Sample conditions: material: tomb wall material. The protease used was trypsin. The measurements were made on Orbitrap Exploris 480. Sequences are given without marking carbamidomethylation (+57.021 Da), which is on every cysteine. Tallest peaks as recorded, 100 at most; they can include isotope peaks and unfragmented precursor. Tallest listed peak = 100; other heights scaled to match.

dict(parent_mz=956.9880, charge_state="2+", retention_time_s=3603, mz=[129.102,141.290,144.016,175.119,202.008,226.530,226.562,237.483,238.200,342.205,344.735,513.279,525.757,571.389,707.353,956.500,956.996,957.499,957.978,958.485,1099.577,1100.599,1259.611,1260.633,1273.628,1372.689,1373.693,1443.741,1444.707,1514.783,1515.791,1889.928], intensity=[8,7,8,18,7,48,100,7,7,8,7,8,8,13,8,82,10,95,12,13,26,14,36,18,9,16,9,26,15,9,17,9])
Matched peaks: 175.119: y1, 513.279: y11-17^2+, 571.389: y5, 1099.577: y12, 1259.611: y13, 1372.689: y14, 1373.693: y14 isotope, 1443.741: y15, 1514.783: y16, 1515.791: y16 isotope
First choice: GGGVGAAALCGGGGQGDALIVR
ID confidence: 90%
Mods: only the fixed ones | Chemical formula: C78H133N27O27S | Precursor mass error: +1.5 ppm | Bond coverage: 7 of 21 | Neutral mass: 1911.961 Da